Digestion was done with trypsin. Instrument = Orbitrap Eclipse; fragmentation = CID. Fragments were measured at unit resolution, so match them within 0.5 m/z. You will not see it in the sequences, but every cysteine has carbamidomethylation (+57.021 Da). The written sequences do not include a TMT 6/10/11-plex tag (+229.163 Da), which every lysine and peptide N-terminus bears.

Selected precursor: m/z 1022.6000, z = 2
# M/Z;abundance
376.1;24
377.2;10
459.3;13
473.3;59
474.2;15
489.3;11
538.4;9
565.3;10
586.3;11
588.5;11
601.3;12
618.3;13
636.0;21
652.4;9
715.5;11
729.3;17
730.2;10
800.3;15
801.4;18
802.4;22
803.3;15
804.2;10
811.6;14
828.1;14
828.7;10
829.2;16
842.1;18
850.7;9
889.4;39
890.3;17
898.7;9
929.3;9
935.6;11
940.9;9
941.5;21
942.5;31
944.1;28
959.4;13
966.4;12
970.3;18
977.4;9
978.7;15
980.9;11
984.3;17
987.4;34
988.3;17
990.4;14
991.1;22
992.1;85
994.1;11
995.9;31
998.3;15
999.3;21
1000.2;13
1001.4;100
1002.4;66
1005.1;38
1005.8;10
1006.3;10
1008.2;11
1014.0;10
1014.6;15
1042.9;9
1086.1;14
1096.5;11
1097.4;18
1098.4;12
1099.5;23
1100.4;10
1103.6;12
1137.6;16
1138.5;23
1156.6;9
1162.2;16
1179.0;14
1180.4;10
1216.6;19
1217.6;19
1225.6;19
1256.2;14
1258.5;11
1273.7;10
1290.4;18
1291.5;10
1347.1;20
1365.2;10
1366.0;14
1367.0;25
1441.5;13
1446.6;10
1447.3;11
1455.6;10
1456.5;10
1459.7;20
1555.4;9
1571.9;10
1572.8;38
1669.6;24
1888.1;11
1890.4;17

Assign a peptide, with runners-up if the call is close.
1. LEEQVLTISSEIPK (prob. 99%)

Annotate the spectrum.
{"376.1": "y1", "473.3": "y2", "474.2": "y2 13C", "586.3": "y3", "601.3": "b3", "729.3": "b4", "730.2": "b4 13C", "802.4": "y5", "803.3": "y5 13C", "889.4": "y6", "890.3": "y6 13C", "941.5": "b6", "1103.6": "y8", "1137.6": "b8-18", "1216.6": "y9", "1225.6": "b9-17", "1572.8": "y12"}

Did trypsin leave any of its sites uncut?
None.

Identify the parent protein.
RAD50-interacting protein 1 (Rint1, Q8BZ36), residues 88 to 101.

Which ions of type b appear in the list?
b3, b4 and b6.